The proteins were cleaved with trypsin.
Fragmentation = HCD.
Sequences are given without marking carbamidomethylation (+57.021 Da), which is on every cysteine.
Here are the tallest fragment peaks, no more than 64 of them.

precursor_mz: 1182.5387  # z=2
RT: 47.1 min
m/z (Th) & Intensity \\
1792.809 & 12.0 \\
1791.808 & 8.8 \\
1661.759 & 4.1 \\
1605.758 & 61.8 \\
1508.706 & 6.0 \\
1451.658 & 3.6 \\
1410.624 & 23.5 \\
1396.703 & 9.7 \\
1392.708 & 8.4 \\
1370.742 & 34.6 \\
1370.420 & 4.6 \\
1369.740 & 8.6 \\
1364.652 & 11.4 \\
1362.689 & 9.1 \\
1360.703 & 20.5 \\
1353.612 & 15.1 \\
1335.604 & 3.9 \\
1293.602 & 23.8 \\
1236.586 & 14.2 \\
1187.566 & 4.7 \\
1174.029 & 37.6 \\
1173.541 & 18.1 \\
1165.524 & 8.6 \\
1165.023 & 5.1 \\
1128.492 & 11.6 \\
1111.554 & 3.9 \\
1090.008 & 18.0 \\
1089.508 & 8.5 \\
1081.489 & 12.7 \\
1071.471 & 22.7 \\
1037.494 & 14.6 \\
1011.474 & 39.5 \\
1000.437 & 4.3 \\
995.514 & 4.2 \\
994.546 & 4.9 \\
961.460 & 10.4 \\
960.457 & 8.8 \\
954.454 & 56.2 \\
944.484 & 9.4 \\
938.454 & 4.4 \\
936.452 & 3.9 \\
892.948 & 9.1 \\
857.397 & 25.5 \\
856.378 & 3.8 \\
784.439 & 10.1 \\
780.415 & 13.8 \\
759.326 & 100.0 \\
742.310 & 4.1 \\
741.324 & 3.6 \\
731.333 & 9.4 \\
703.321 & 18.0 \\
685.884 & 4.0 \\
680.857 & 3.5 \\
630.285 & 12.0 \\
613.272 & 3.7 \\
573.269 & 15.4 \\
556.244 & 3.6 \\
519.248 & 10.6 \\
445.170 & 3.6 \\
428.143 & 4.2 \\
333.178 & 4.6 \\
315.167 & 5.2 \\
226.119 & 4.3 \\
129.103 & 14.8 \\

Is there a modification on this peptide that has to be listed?
Nope.

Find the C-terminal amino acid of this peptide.
The residue is lysine (K).

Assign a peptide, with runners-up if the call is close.
  GESGNKGEPGSAGPQGPPGPSGEEGK [99%]

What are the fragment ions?
129.103 is y1-H2O | 226.119 is internal-PQ | 315.167 is y3-H2O | 333.178 is y3 | 428.143 is b5-NH3 | 445.170 is b5 | 519.248 is y5 | 556.244 is b6-NH3 | 573.269 is b6 | 613.272 is b14++ | 630.285 is b7 | 703.321 is y7 | 731.333 is a8 | 741.324 is b8-H2O | 742.310 is b8-NH3 | 759.326 is b8 | 856.378 is b9 | 857.397 is y9 | 936.452 is y10-H2O | 954.454 is y10 | 960.457 is y21++ | 1000.437 is b11 | 1011.474 is y11 | 1037.494 is y23-NH3++ | 1071.471 is b12 | 1089.508 is y24++ | 1090.008 is y24++ 13C | 1128.492 is b13 | 1173.541 is parent-H2O++ | 1174.029 is parent-NH3++ | 1236.586 is y13 | 1293.602 is y14 | 1335.604 is b15-H2O | 1353.612 is b15 | 1364.652 is y15 | 1410.624 is b16 | 1451.658 is y16 | 1508.706 is y17 | 1605.758 is y18 | 1661.759 is b19 | 1791.808 is y20 | 1792.809 is y20 13C

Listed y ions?
y3, y5, y7, y9, y10, y11, y13, y14, y15, y16, y17, y18, y20, y21 and y24.